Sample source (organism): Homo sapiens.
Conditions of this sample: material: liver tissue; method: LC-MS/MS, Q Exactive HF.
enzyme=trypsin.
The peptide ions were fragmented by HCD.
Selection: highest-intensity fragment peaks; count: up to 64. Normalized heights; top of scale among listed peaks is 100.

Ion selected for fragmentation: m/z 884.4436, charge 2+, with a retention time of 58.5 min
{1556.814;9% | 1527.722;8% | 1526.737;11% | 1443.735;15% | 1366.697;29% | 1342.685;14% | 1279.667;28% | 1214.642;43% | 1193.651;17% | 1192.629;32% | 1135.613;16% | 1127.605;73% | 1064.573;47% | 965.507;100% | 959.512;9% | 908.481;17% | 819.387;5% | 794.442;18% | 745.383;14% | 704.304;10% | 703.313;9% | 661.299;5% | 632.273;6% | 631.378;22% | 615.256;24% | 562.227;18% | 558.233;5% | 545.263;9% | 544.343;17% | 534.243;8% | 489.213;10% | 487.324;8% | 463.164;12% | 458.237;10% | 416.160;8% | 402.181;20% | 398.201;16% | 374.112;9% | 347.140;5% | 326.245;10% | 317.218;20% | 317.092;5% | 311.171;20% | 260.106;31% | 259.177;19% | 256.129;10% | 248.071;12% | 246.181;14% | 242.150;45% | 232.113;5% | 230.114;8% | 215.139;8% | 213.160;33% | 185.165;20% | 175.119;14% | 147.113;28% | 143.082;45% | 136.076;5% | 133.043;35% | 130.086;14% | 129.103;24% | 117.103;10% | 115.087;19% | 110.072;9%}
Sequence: [Carbamyl]-VVC[Carbamidomethyl]SSGAVGNYSGGLAVK (0.90)
Monoisotopic mass: 1766.8621 Da | Precursor mass error: +5.9 ppm | Species: Homo sapiens | Order not shown by the fragments: G14-L15
Peaks accounted for:
  147.113 y1
  246.181 y2
  317.218 y3
  487.324 y5
  544.343 y6
  631.378 y7
  794.442 y8
  908.481 y9
  965.507 y10
  1064.573 y11
  1135.613 y12
  1192.629 y13
  1279.667 y14
  1366.697 y15
  1526.737 y16
  143.082 b1
  242.150 b2
  402.181 b3
  489.213 b4
  704.304 b7
  129.103 y1-H2O
  130.086 y1-NH3
  558.233 b5-H2O
  615.256 b6-H2O
  115.087 a1
  232.113 internal VC[Carbamidomethyl]-CO
  248.071 internal C[Carbamidomethyl]S
  260.106 internal VC[Carbamidomethyl]
  347.140 internal VC[Carbamidomethyl]S
  133.043 imm C(cam)
  136.076 imm Y